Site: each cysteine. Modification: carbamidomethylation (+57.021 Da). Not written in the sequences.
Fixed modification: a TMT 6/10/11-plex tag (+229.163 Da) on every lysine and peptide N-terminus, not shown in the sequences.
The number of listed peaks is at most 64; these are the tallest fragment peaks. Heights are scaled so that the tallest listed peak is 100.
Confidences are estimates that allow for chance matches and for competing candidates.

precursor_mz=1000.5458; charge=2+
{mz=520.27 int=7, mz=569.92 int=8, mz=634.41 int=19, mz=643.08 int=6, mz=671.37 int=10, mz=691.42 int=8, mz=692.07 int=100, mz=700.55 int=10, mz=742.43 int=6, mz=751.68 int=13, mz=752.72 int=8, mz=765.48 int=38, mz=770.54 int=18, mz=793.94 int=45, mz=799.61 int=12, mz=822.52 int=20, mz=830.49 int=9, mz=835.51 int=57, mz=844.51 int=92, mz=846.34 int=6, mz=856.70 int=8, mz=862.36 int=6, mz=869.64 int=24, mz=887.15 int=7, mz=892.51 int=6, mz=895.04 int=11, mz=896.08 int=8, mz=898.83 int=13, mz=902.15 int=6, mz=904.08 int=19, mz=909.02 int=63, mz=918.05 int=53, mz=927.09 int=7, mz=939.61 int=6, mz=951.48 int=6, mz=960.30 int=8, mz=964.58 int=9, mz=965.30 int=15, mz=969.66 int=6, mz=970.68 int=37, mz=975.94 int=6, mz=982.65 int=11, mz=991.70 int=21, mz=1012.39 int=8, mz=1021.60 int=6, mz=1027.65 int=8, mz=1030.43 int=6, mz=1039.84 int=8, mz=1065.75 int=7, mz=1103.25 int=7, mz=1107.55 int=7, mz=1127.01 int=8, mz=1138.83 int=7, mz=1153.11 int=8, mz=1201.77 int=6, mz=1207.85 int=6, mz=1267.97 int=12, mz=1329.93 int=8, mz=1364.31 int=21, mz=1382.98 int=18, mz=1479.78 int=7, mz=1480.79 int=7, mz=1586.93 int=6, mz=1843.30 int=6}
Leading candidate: IKVGNPAEDFGTFF - 99%
PTMs: only the fixed ones | Elemental formula: C89[13C]8H144N18[15N]2O25 | Theoretical neutral mass: 1999.0821 Da | Matched intensity: 62% | Neutral mass: 1999.077 Da | Cleavage: one end was not made by the enzyme
Fragment assignments: 862.36 is y7, 1030.43 is y9 +PA, 700.55 is b2 +IK, 799.61 is b3 +V, 856.70 is b4 +G, 970.68 is b5 +N, 1138.83 is b7 +PA, 569.92 is b7++, 1267.97 is b8 +E, 634.41 is b8++, 1382.98 is b9 +D, 692.07 is b9++, 765.48 is b10++ +F, 1586.93 is b11 +G, 793.94 is b11++, 844.51 is b12++ +T, 918.05 is b13++ +F, 1012.39 is y9-H2O, 835.51 is b12-H2O++, 909.02 is b13-H2O++, 1039.84 is a6, 991.70 is prec-H2O++

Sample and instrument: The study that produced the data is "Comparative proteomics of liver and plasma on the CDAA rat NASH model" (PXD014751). Sample source (organism): Rattus norvegicus. The sample: strain: Han Wistar (RjHan:WI); time: 12 weeks on diet; diet: CDAA and CSAA animals mixed in one TMT plex. The peptides result from digestion with trypsin. Instrument and fragmentation method: Orbitrap Fusion Lumos, CID. Low-resolution MS/MS; allow 0.5 m/z on fragment masses.